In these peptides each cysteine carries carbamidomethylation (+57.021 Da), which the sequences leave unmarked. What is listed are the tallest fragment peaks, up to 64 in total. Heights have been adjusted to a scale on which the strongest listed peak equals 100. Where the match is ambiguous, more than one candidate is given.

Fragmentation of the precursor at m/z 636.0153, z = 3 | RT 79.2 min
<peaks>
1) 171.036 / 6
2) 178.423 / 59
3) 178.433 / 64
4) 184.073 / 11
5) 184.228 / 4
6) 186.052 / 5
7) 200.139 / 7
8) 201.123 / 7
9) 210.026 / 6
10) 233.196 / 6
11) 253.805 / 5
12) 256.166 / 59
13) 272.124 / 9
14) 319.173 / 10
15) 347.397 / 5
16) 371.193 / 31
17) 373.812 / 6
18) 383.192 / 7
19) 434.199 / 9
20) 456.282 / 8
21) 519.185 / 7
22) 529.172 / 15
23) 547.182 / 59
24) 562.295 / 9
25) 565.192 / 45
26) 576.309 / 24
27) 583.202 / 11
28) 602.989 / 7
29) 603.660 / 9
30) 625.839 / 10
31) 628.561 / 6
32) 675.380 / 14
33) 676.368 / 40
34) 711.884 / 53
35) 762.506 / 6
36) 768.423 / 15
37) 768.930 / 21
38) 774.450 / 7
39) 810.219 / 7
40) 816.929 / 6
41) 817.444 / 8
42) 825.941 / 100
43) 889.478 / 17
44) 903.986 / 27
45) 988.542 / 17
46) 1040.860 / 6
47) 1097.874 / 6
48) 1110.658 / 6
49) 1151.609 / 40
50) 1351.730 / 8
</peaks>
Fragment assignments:
ion	m/z
y3	319.17
y4	434.20
y5	562.30
y6	675.38
y7	774.45
y8	889.48
y9	988.54
y10	1151.61
y10^2	576.31
y11^2	625.84
y12	1351.73
y12^2	676.37
y13^2	711.88
y14^2	768.42
y15^2	825.94
y16^2	903.99
y16^3	602.99
b2	256.17
b3	371.19
y15-18^2	816.93
internal TV	201.12
internal K(+27.99)D	272.12
internal DVLK	456.28
y14^2 iso1	768.93
Peptide: VK(+27.99)DLATVYVDVLKDSGR, very likely
Molecular formula: C84H140N22O28
Error: +1.7 ppm
Explained intensity: 59%
Backbone bonds with an ion: 14 of 16
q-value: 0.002
Protein: Apolipoprotein A-I (APOA1, P02647)
Organism: Homo sapiens
Observed mass: 1905.024 Da
Order not fixed by the main ion series: S15-R17

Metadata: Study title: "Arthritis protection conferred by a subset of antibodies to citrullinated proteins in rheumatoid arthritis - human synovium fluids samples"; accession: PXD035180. Taxon: Homo sapiens. Synovial fluid from rheumatoid arthritis patients was subjected to immunoprecipitation with monoclonal anti-citrullinated protein antibodies (E4, L2, and the non-citrulline-binding mutant E4m) to identify captured proteins. Conditions of this sample: material: synovial fluid, immunoprecipitated; clinical group: rheumatoid arthritis. The proteins had been digested by trypsin. Spectra were recorded on Orbitrap Fusion Lumos using HCD fragmentation.